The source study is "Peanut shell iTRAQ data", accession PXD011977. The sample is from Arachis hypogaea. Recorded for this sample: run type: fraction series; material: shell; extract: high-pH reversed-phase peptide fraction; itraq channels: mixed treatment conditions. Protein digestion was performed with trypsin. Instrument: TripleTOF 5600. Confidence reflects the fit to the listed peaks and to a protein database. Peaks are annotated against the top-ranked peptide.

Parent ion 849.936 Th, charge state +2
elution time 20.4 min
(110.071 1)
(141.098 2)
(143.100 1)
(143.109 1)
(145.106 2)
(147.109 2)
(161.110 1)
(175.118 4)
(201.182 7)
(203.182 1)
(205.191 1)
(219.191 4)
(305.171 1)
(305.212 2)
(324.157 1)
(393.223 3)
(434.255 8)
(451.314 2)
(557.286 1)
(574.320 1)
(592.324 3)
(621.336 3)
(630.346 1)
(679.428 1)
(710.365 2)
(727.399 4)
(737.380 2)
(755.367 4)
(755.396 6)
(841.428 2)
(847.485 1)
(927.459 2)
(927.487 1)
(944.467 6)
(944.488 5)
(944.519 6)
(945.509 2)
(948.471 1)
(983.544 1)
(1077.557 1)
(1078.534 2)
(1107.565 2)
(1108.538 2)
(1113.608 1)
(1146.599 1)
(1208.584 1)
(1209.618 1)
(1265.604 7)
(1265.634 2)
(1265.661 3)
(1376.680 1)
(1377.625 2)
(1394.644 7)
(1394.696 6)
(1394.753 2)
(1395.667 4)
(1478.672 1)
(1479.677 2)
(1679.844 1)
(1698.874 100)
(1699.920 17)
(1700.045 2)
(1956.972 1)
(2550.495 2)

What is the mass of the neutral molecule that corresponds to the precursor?
1697.857 Da, where the mass equals 2 times (m/z − 1.00728).

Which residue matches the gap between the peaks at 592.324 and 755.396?
Gap of 163.072 observed, consistent with residue mass 163.063 for tyrosine (Y).

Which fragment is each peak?
175.118 is y(1), 305.212 is tag ion, 393.223 is y(3), 434.255 is b(1), 574.320 is b(3)-H2O, 592.324 is b(3), 621.336 is y(5), 737.380 is b(4)-H2O, 755.396 is b(4), 841.428 is prec-NH3++, 927.459 is y(8)-NH3, 944.488 is y(8), 1078.534 is b(7), 1107.565 is y(9), 1208.584 is y(10), 1265.604 is y(11)

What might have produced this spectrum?
(+304.21)-EGTYPPEVEAFR
Probability: 0.99

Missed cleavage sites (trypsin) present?
No.

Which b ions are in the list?
b1, b3, b4 and b7.

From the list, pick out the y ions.
y1, y3, y5, y8, y9, y10 and y11.